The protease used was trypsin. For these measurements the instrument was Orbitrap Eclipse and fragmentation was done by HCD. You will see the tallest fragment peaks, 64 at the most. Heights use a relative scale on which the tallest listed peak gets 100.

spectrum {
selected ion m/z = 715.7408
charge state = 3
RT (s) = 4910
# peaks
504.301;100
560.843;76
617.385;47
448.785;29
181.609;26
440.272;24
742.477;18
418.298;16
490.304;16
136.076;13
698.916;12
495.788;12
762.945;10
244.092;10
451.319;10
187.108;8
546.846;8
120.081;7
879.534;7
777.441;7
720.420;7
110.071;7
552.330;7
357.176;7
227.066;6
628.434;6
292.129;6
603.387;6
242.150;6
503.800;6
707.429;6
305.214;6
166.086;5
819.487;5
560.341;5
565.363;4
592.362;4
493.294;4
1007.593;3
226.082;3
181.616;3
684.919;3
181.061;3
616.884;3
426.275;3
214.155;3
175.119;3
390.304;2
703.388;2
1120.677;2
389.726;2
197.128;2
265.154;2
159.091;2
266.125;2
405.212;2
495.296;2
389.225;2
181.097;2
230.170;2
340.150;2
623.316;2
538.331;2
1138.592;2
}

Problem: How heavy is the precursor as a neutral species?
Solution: The m/z less the proton mass (1.00728), all multiplied by 3, is 2144.201 Da.

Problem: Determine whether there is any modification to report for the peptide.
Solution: Yes. On the peptide: a TMTpro tag on the N-terminus.

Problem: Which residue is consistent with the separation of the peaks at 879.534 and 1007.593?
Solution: The gap is 128.059, which matches glutamine (Q), residue mass 128.059.

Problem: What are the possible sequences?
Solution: [TMTpro]-LPINHQIIYQLQDVF, 0.99

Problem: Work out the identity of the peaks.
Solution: 110.071: immonium H, 120.081: immonium F, 136.076: immonium Y, 166.086: y1, 214.155: int QI-CO, 242.150: int QI, 244.092: int QD, 265.154: y2, 266.125: int HQ, 292.129: int YQ, 305.214: whole tag, 357.176: int LQD, 390.304: a1, 405.212: int IYQ, 418.298: b1, 440.272: b5 2+, 495.296: b6-H2O 2+, 495.788: b6-NH3 2+, 504.301: b6 2+, 552.330: b7-NH3 2+, 560.843: b7 2+, 617.385: b8 2+, 628.434: b3, 698.916: b9 2+, 703.388: int PINHQI, 742.477: b4, 762.945: b10 2+, 819.487: b11 2+, 879.534: b5, 1007.593: b6, 1120.677: b7

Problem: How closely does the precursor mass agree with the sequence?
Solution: The calculated m/z equals 715.7391; accordingly, the error equals +2.4 ppm.

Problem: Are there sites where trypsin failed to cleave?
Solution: None.

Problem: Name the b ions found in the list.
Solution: b1, b3, b4, b5, b6, b7, b8, b9, b10 and b11.